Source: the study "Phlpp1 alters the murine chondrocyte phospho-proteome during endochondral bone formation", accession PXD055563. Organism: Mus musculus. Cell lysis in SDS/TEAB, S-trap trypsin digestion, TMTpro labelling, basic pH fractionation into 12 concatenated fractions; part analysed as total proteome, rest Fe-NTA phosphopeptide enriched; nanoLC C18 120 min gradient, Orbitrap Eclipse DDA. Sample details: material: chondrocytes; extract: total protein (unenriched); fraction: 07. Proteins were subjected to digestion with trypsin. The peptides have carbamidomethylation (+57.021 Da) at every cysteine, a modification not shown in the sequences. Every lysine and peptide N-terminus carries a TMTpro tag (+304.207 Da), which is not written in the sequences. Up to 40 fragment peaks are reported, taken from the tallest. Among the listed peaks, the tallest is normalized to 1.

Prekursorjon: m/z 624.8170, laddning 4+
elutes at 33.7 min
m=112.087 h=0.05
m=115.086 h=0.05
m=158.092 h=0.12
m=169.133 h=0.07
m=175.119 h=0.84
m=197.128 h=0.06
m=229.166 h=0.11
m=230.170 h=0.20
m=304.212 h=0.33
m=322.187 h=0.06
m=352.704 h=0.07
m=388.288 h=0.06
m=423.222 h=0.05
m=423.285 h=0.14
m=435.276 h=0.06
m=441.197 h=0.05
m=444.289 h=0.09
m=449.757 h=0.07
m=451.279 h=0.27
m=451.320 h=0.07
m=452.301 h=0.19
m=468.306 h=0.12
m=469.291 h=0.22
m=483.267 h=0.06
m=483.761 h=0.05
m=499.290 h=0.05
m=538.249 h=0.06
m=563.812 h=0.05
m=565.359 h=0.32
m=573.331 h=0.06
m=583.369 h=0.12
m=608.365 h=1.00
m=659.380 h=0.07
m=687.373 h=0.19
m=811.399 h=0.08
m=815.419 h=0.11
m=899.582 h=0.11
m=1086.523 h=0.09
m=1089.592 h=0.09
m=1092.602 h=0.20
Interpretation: RENPPVEDSSDEDDKR 90%
Chemical formula: C90[13C]14H168N26[15N]4O40; Monoisotopic mass: 2495.2385 Da; Protein's organism: Mus musculus; Neutral mass: 2495.239 Da; Order not fixed by the main ion series: R1-N3, D8-D11, E12-D14
Annotation:
175.119: y1
304.212: y2^2
687.373: b3-NH3
158.092: y1-NH3
352.704: b3^2
449.757: b5^2
538.249: internal PPVED
573.331: b2-NH3
112.087: imm(R-NH3)
423.222: internal PPVE
441.197: internal PVED
499.290: b6^2
483.761: y5^2
563.812: b7^2